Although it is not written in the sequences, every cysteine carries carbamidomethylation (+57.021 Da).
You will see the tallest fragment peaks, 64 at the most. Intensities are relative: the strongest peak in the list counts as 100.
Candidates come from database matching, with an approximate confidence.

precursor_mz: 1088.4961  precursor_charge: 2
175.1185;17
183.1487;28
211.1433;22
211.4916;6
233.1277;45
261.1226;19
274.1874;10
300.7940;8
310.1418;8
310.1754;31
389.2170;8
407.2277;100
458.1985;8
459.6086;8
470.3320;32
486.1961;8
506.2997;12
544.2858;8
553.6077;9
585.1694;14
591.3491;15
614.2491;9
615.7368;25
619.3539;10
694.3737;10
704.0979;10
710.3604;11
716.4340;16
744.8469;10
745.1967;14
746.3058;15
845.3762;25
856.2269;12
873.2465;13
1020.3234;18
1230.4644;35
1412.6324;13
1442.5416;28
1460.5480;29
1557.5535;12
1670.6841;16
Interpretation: ETPIFQCHGDCDPIVPYK (0.60)
Explained peaks:
175.1185;17 = unknown
183.1487;28 = unknown
211.1433;22 = unknown
211.4916;6 = unknown
233.1277;45 = unknown
261.1226;19 = unknown
274.1874;10 = unknown
300.7940;8 = unknown
310.1418;8 = b3-H2O
310.1754;31 = y2
389.2170;8 = y3-H2O
407.2277;100 = y3
458.1985;8 = unknown
459.6086;8 = unknown
470.3320;32 = unknown
486.1961;8 = unknown
506.2997;12 = y4
544.2858;8 = unknown
553.6077;9 = unknown
585.1694;14 = unknown
591.3491;15 = unknown
614.2491;9 = unknown
615.7368;25 = unknown
619.3539;10 = unknown
694.3737;10 = unknown
704.0979;10 = unknown
710.3604;11 = unknown
716.4340;16 = y6
744.8469;10 = unknown
745.1967;14 = unknown
746.3058;15 = unknown
845.3762;25 = unknown
856.2269;12 = unknown
873.2465;13 = unknown
1020.3234;18 = unknown
1230.4644;35 = unknown
1412.6324;13 = unknown
1442.5416;28 = b12-H2O
1460.5480;29 = b12
1557.5535;12 = unknown
1670.6841;16 = b14

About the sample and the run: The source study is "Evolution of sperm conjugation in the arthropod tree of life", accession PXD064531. Recorded for this sample: organism: Cuerna striata; material: spermatostyles (pooled from several males); extract: SDS-PAGE gel slice, in-gel tryptic digest; fraction: gel slice 4. Cleaved with trypsin. Instrument: Orbitrap Fusion Lumos.